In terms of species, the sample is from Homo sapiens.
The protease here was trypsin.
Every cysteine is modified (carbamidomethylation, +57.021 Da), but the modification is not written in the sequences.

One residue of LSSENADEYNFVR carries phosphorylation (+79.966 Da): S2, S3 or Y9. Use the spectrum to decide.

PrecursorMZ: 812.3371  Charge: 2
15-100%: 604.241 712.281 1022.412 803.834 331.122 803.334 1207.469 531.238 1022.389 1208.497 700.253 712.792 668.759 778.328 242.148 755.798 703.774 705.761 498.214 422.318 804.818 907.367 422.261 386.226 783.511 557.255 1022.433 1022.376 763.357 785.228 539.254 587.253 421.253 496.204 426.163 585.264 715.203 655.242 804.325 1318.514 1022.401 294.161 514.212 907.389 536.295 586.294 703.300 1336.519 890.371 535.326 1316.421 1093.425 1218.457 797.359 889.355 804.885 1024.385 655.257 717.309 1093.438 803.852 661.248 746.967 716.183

The ion evidence from b(5) at 531.238, y(9) 2+ at 604.241 and y(9) at 1207.469 matches a modified Y9 and not a modification on S3. Supporting ion data: y(9) 2+ at 604.241, y(11) 2+ at 712.281 and y(9) at 1207.469. Fit: Y9, not S2. Y9 is the site: LSSENADEY[Phospho]NFVR.

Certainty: near certain
Annotated peaks: 421.25 [y(3)], 778.33 [y(5)], 907.37 [y(6)], 1022.40 [y(7)], 1093.44 [y(8)], 1207.47 [y(9)], 604.24 [y(9) 2+], 1336.52 [y(10)], 668.76 [y(10) 2+], 712.28 [y(11) 2+], 755.80 [y(12) 2+], 531.24 [b(5)], 717.31 [b(7)], 889.36 [y(6)-H2O], 1318.51 [y(10)-H2O], 703.77 [y(11)-NH3 2+], 514.21 [b(5)-NH3], 763.36 [precursor-H3PO4 2+], 803.33 [precursor-H2O 2+], 803.83 [precursor-NH3 2+], 331.12 [internal SEN]